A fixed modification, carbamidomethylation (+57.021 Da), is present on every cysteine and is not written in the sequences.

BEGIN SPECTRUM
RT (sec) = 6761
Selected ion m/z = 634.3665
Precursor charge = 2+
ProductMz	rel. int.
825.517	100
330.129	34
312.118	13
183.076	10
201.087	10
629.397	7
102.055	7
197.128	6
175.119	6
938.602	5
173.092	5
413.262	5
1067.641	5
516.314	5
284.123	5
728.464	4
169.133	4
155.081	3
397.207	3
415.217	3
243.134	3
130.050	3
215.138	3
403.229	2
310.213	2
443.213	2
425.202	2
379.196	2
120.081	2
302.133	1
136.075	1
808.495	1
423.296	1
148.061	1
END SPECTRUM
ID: EAEIPVILLDR
Confidence: 99%
Modified residues: none | Formula: C57H98N14O18 | Theoretical neutral mass: 1266.7184 Da | Error: +0.1 ppm | Share of listed intensity explained: 93% | Backbone bonds with an ion: 8 of 10 | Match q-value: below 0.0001
Peak identities: 102.055 [a1]; 169.133 [int PV-CO]; 173.092 [a2]; 175.119 [y1]; 183.076 [b2-H2O]; 197.128 [int PV]; 201.087 [b2]; 215.138 [int EI-CO]; 243.134 [int EI]; 302.133 [a3]; 310.213 [int IPV]; 312.118 [b3-H2O]; 330.129 [b3]; 403.229 [y3]; 413.262 [y7++]; 415.217 [a4]; 423.296 [int IPVI]; 425.202 [b4-H2O]; 443.213 [b4]; 516.314 [y4]; 629.397 [y5]; 728.464 [y6]; 808.495 [y7-NH3]; 825.517 [y7]; 938.602 [y8]; 1067.641 [y9]

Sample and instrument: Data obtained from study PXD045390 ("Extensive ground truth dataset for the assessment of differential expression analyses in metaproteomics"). Digestion protease: trypsin. MS instrument: Orbitrap Exploris 480 | fragmentation: HCD.